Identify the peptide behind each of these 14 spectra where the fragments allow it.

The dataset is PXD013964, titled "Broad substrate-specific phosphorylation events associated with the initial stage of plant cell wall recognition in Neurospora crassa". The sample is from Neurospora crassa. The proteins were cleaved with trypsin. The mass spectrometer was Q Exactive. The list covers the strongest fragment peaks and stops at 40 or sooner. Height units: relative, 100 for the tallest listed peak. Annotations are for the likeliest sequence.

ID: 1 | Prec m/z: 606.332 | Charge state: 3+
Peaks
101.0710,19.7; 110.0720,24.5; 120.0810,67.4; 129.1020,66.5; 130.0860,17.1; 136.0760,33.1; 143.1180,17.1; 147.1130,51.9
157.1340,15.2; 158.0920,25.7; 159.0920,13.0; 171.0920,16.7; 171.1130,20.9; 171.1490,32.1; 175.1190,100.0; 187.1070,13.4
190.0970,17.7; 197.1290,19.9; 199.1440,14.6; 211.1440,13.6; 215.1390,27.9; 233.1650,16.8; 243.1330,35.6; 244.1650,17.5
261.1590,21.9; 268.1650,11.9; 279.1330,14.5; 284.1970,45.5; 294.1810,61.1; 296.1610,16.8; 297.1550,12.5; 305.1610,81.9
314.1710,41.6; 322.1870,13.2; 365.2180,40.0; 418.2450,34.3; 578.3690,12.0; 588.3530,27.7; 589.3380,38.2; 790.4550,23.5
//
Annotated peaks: 147.11 y1 +K, 790.46 y7, 129.10 y1-H2O, 130.09 y1-NH3, 101.07 imm(Q), 110.07 imm(H), 120.08 imm(F)
ID: FPGLNADNVVPQAPHIK, 60%; alternatively other, 40%

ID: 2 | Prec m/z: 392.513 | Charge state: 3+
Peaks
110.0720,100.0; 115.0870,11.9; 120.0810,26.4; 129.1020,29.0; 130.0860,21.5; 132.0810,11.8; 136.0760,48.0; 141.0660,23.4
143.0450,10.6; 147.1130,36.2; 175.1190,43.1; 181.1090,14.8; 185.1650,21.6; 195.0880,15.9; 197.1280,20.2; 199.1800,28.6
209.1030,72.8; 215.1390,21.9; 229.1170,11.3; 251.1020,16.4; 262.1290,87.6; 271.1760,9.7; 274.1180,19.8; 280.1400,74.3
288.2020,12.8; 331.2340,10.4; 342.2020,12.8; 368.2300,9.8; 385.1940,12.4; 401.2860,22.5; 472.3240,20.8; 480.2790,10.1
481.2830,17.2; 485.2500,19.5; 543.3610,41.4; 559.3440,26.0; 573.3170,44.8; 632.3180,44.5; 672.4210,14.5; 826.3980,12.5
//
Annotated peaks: 175.12 y1 +R, 485.25 y3 +FY, 632.32 y4 +F, 385.19 y5++ +H, 826.40 y6 +G, 110.07 imm(H), 120.08 imm(F), 136.08 imm(Y)
ID: ADYGHFFYR, 99%
Elemental formula: C57H70N14O14; Calculated mass: 1174.5196 Da; Taxon: Neurospora crassa

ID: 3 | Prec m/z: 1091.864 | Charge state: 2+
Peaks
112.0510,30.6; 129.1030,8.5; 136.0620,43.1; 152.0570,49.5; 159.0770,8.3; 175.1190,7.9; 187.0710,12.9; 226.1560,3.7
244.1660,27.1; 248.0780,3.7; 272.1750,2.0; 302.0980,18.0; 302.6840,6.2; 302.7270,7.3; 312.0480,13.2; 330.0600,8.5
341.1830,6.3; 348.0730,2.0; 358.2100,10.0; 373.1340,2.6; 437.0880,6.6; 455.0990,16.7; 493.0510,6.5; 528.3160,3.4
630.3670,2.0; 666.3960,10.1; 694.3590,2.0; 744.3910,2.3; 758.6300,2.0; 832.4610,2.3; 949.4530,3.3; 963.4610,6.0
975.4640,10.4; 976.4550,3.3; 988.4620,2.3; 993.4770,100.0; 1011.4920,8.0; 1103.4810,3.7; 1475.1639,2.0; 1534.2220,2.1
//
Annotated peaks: 244.17 y2 +PK, 358.21 y3 +N, 528.32 y5 +GL, 744.39 y7 +DT, 988.46 y9 +ED, 1103.48 y10 +D, 187.07 b2 +DA, 302.10 b3 +D, 373.13 b4 +A, 129.10 y1-H2O, 226.16 y2-H2O, 341.18 y3-NH3, 159.08 a2
ID: DADAES[Phospho]DS[Phospho]EDEDDTGLNPK, 99%
Elemental formula: C78H121N21O48P2; Calculated mass: 2181.7148 Da; Taxon: Neurospora crassa

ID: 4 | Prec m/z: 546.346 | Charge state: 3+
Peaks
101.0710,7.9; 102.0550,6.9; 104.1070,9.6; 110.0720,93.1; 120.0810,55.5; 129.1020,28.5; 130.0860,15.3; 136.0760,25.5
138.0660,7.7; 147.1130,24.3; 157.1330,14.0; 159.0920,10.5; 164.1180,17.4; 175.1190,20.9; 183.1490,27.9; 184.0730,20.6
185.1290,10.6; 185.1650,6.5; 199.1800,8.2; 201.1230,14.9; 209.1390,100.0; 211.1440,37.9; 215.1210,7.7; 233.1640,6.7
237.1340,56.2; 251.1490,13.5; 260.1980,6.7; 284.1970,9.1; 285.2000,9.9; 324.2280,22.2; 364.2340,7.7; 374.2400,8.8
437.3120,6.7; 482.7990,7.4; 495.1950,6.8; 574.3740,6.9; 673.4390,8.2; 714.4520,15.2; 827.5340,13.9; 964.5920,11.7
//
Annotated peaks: 147.11 y1 +K, 374.24 y4 +AGV, 714.45 y7 +LQV, 827.53 y8 +L, 964.59 y9 +H, 482.80 y9++, 237.13 b2 +HV, 673.44 b6, 129.10 y1-H2O, 130.09 y1-NH3, 209.14 a2, 183.15 internal PI-CO, 211.14 internal PI, 251.15 internal LH, 324.23 internal PII, 364.23 internal ILH, 437.31 internal PIIL, 574.37 internal PIILH, 101.07 imm(Q), 110.07 imm(H)
ID: HVPIILHLLQVAGVK, 90%
Elemental formula: C78H133N21O17; Calculated mass: 1636.0188 Da; Taxon: Neurospora crassa

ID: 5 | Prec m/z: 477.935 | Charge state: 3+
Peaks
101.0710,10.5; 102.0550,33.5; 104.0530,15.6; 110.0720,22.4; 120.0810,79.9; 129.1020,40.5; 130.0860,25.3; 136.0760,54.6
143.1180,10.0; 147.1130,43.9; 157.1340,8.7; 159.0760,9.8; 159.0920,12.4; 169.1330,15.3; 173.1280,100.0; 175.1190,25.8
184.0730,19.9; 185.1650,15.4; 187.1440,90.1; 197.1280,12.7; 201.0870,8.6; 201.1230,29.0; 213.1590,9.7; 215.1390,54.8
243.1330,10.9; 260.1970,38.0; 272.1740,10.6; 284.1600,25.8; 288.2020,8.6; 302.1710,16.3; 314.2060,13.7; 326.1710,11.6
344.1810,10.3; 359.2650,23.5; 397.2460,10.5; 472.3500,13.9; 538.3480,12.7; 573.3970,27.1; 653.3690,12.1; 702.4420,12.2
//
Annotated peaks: 147.11 y1 +K, 260.20 y2 +L, 359.27 y3 +V, 472.35 y4 +L, 573.40 y5 +T, 702.44 y6 +E, 201.12 b2 +SL, 302.17 b3 +T, 129.10 y1-H2O, 130.09 y1-NH3, 284.16 b3-H2O, 397.25 b4-H2O, 173.13 a2, 314.21 internal TLV, 326.17 internal TLE-H2O, 344.18 internal TLE, 102.06 imm(E)
ID: SLTLEDAETLVLK, 99%
Elemental formula: C63H110N14O23; Calculated mass: 1430.7868 Da; Taxon: Neurospora crassa

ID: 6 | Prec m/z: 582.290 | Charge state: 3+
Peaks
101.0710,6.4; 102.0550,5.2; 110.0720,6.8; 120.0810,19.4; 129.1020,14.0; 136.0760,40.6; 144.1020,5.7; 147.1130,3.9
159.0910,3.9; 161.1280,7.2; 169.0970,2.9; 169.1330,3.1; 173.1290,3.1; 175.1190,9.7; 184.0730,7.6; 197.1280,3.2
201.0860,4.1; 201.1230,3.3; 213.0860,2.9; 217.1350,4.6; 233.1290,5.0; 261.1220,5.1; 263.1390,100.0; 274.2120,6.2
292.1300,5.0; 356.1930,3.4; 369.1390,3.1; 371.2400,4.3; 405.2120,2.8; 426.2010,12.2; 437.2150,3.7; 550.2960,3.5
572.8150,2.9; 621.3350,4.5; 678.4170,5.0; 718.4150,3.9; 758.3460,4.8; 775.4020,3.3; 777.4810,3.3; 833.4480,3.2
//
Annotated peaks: 175.12 y1 +R, 437.22 y3 +FD, 550.30 y4 +L, 621.34 y5 +A, 775.40 y7 +GP, 102.06 imm(E), 110.07 imm(H), 120.08 imm(F)
ID: ILHEEGGFSGPALFDR, 90%
Elemental formula: C79H117N21O24; Calculated mass: 1743.8580 Da; Taxon: Neurospora crassa

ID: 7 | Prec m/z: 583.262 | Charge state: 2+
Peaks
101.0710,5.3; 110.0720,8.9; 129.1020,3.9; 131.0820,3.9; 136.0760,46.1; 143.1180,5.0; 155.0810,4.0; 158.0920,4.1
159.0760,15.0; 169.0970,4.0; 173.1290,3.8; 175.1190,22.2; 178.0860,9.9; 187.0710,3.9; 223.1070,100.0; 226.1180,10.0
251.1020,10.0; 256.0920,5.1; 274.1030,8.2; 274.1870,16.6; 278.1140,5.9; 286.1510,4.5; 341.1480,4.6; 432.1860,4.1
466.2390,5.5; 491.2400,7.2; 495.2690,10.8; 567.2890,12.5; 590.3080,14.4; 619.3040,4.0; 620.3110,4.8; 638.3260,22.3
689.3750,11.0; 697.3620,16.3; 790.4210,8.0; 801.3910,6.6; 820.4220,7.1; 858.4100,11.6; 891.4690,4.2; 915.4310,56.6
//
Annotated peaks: 175.12 y1 +R, 466.24 y3 +YQ, 567.29 y4 +T, 638.33 y5 +A, 801.39 y6 +Y, 858.41 y7 +G, 915.43 y8 +G, 251.10 b2 +SY, 158.09 y1-NH3, 286.15 y2-NH3, 620.31 y5-H2O, 223.11 a2, 278.11 internal YGG, 101.07 imm(Q), 136.08 imm(Y)
ID: SYGGYATYQR, 90%
Elemental formula: C52H72N14O17; Calculated mass: 1164.5200 Da; Taxon: Neurospora crassa

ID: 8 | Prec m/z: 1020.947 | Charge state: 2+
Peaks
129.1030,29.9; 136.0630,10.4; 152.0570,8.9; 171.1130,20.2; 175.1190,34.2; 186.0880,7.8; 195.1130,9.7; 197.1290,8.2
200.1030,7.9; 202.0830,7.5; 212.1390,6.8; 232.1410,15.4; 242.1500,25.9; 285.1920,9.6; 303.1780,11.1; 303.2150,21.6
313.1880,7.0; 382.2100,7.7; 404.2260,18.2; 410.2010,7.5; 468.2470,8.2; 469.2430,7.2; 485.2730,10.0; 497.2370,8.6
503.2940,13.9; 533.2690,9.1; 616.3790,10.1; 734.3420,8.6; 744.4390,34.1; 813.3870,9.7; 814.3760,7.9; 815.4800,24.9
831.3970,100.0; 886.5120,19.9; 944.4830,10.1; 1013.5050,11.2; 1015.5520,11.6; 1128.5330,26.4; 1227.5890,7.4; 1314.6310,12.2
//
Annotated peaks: 175.12 y1 +R, 232.14 y2 +G, 303.18 y3 +A, 404.23 y4 +T, 533.27 y5 +E, 734.34 y7 +SN, 831.40 y8 +P, 944.48 y9 +L, 171.11 b2 +LG, 242.15 b3 +A, 313.19 b4 +A, 813.39 y8-H2O, 814.38 y8-NH3, 1013.51 y10-H3PO4, 1128.53 y11-H3PO4, 1227.59 y12-H3PO4, 1314.63 y13-H3PO4, 410.20 b5-NH3, 497.24 b6-NH3, 285.19 a4, 186.09 internal AN, 200.10 internal GAA, 202.08 internal NS
ID: LGAANSDSVDS[Phospho]LPSNETAGR, 99%
Elemental formula: C78H130N25O37P; Calculated mass: 2039.8797 Da; Taxon: Neurospora crassa

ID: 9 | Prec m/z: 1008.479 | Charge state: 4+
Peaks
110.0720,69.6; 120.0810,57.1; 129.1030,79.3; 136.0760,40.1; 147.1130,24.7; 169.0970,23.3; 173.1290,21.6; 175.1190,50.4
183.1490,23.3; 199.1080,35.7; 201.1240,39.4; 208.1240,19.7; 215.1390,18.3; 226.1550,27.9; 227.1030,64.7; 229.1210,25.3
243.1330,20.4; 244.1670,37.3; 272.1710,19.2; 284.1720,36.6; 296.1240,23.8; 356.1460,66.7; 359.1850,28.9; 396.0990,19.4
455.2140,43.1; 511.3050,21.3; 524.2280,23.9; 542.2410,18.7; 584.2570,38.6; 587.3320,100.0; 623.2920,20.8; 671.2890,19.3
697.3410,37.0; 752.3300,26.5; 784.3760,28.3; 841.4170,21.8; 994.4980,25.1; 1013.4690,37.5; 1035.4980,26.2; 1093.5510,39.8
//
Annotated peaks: 147.11 y1 +K, 284.17 y2 +H, 511.31 y4 +NI, 841.42 y7 +QSD, 1013.47 y9 +GD, 1093.55 y20++, 201.12 b2 +IS, 784.38 b7, 129.10 y1-H2O, 173.13 a2, 356.15 internal PEE, 396.10 internal PMS[Phospho], 455.21 internal PEEV, 584.26 internal PEEVE, 697.34 internal PEEVEL, 110.07 imm(H)
ID: ISPEEVELPMS[Phospho]PEVEVPTPAHEVIQSLGDQSDNIHK, 80%; alternatively IS[Phospho]PEEVELPMSPEVEVPTPAHEVIQSLGDQSDNIHK, 5%
Positional isomers that this scan does not fully resolve.
Taxon: Neurospora crassa

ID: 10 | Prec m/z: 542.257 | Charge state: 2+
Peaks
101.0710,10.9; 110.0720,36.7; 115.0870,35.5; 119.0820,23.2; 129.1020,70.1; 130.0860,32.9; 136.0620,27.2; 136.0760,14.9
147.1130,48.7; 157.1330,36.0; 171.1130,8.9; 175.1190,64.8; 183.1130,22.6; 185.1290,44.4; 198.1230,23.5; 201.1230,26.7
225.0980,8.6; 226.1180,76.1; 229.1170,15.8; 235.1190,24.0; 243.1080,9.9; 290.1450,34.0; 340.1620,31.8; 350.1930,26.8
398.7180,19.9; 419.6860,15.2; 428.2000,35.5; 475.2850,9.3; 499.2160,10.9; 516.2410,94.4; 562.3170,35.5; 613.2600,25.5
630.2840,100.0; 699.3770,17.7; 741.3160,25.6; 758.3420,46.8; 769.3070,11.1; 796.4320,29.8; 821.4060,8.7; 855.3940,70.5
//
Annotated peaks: 175.12 y1 +R, 290.15 y2 +D, 516.24 y4 +PE, 630.28 y5 +N, 758.34 y6 +Q, 855.39 y7 +P, 428.20 y7++, 229.12 b2 +LD, 499.22 y4-NH3, 613.26 y5-NH3, 741.32 y6-NH3, 419.69 y7-NH3++, 201.12 a2, 198.12 internal PQ-CO, 226.12 internal PQ, 243.11 internal QN, 340.16 internal PQN, 101.07 imm(Q)
ID: LDPQNPEDR, 99%
Elemental formula: C44H70N14O18; Calculated mass: 1082.4993 Da; Taxon: Neurospora crassa

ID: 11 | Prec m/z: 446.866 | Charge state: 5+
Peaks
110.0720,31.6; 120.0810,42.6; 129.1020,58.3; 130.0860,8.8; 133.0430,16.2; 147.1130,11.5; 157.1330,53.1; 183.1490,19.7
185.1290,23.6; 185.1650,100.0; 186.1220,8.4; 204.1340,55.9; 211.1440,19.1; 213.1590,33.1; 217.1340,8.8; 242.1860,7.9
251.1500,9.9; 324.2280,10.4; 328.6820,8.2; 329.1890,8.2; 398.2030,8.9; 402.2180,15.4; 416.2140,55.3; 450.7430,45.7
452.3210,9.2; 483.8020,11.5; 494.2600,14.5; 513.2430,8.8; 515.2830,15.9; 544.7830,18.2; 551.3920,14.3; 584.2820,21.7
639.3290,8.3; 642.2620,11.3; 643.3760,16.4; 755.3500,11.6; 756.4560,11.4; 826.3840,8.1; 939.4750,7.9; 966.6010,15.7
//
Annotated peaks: 147.11 y1 +K, 204.13 y2 +G, 416.21 y4 +PD, 515.28 y5 +V, 643.38 y6 +K, 756.46 y7 +I, 966.60 y9 +PL, 483.80 y9++, 213.16 b2 +LV, 129.10 y1-H2O, 130.09 y1-NH3, 186.12 y2-H2O, 398.20 y4-H2O, 185.17 a2, 157.13 internal IA-CO, 183.15 internal IP-CO, 185.13 internal IA, 211.14 internal IP, 242.19 internal KI, 324.23 internal IPL, 452.32 internal KIPL, 551.39 internal PLIKV, 110.07 imm(H), 133.04 imm(C(cam))
ID: LVIALC[Carbamidomethyl]SEHKIPLIKVPDGK, 90%
Elemental formula: C102H176N26O27S; Calculated mass: 2229.2919 Da; Taxon: Neurospora crassa

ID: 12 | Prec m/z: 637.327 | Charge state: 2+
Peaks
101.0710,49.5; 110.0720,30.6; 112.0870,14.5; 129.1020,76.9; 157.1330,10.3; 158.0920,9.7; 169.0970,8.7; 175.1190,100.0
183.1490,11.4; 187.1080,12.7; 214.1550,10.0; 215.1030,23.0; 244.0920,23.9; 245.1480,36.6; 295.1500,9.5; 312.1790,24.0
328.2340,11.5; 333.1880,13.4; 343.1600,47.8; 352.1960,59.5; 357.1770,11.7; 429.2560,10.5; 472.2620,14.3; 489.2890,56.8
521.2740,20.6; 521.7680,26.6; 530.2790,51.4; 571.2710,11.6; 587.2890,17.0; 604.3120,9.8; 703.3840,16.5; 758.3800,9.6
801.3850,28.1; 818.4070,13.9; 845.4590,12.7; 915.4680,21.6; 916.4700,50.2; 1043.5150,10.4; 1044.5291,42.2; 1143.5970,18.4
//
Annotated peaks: 175.12 y1 +R, 489.29 y4 +TGR, 604.31 y5 +D, 703.38 y6 +V, 352.20 y6++, 818.41 y7 +D, 530.28 y9++ +QI, 215.10 b2 +VD, 343.16 b3 +Q, 571.27 b5 +ID, 158.09 y1-NH3, 472.26 y4-NH3, 587.29 y5-NH3, 801.39 y7-NH3, 521.27 y9-H2O++, 521.77 y9-NH3++, 187.11 a2, 244.09 internal DQ, 357.18 internal DQI, 101.07 imm(Q), 112.09 imm(R-NH3)
ID: VDQIDVDTGRR, 99%
Elemental formula: C51H88N18O20; Calculated mass: 1272.6422 Da; Taxon: Neurospora crassa

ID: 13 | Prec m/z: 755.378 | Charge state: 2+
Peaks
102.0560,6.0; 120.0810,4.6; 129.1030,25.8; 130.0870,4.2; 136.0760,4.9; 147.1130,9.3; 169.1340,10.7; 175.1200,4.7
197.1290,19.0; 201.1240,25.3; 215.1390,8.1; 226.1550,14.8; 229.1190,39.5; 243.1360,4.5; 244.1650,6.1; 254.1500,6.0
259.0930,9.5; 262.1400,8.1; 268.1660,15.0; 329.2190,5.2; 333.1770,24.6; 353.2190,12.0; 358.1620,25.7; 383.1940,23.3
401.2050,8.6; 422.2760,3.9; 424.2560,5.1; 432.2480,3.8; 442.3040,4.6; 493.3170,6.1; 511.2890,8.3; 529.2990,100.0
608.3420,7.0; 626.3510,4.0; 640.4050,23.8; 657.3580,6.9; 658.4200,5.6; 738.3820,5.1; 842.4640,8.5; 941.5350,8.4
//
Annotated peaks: 147.11 y1 +K, 738.38 y6, 229.12 b2 +VE, 358.16 b3 +E, 129.10 y1-H2O, 130.09 y1-NH3, 329.22 y3-H3PO4, 442.30 y4-H3PO4, 640.41 y6-H3PO4, 842.46 y8-H3PO4, 941.54 y9-H3PO4, 201.12 a2, 102.06 imm(E)
ID: VEEIVSDPTLS[Phospho]LK, 95%
Elemental formula: C63H109N14O26P; Calculated mass: 1508.7375 Da; Taxon: Neurospora crassa

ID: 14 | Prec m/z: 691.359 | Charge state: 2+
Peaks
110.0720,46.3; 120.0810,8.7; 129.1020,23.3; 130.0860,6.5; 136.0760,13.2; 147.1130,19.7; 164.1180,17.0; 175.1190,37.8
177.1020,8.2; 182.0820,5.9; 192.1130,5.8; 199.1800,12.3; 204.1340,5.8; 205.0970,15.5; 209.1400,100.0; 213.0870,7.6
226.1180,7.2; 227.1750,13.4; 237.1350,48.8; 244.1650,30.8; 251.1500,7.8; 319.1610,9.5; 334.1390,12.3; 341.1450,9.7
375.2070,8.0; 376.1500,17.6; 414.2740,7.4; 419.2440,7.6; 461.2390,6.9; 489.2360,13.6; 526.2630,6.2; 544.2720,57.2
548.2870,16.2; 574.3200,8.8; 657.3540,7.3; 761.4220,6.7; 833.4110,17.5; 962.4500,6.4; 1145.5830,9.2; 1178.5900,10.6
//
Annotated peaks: 147.11 y1 +K, 204.13 y2 +G, 319.16 y3 +D, 544.27 y5 +PQ, 657.35 y6 +L, 1145.58 y10, 237.14 b2 +HV, 1178.59 b10, 129.10 y1-H2O, 130.09 y1-NH3, 526.26 y5-H2O, 209.14 a2, 199.18 internal LL-CO, 213.09 internal PD, 226.12 internal PQ, 227.18 internal LL, 341.15 internal PQD, 376.15 internal PDY, 489.24 internal PDYL, 110.07 imm(H), 136.08 imm(Y)
ID: HVPDYLLPQDGK, 99%
Elemental formula: C63H96N16O19; Calculated mass: 1380.7038 Da; Taxon: Neurospora crassa